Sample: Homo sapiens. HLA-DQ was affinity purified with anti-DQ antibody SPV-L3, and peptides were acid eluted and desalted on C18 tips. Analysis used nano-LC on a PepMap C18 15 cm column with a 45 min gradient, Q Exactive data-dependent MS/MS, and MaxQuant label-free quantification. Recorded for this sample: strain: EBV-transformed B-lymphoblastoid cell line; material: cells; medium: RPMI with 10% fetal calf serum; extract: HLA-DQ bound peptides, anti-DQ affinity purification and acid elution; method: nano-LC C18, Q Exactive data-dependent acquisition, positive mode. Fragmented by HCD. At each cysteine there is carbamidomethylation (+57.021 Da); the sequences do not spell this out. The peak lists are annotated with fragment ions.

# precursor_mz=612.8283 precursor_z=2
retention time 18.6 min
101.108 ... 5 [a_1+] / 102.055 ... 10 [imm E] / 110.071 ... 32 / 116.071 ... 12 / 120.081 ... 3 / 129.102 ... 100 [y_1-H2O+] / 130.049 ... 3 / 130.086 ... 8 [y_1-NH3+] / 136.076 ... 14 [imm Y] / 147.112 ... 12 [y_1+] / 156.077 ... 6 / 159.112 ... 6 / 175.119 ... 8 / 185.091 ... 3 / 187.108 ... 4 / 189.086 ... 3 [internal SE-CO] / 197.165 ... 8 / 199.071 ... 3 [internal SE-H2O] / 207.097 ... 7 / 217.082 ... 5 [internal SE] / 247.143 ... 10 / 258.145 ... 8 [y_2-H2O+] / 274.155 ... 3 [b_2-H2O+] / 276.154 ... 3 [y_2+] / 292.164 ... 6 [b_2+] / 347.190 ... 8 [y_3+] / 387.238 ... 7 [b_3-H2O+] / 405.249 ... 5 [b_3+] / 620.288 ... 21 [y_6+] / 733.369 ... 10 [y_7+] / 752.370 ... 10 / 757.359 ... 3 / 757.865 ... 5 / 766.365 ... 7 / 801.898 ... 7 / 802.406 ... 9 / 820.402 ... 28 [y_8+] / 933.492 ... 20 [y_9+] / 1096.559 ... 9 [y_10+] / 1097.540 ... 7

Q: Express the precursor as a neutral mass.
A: 1223.642 Da. Working: subtract the proton mass 1.00728 from the m/z, then multiply by 2.

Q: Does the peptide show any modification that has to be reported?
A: Nope.

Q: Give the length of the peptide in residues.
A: Its length is 11 residues.

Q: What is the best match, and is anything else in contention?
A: KYISIGSEAEK
How sure: firm

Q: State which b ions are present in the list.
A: b2 and b3.

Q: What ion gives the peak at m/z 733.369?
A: m/z 733.369: y_7+, the last 7 residues (IGSEAEK), charge 1+.

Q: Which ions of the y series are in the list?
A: y1, y2, y3, y6, y7, y8, y9 and y10.

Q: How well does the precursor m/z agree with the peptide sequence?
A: The calculated value is m/z 612.8272, and the resulting error is +1.9 ppm.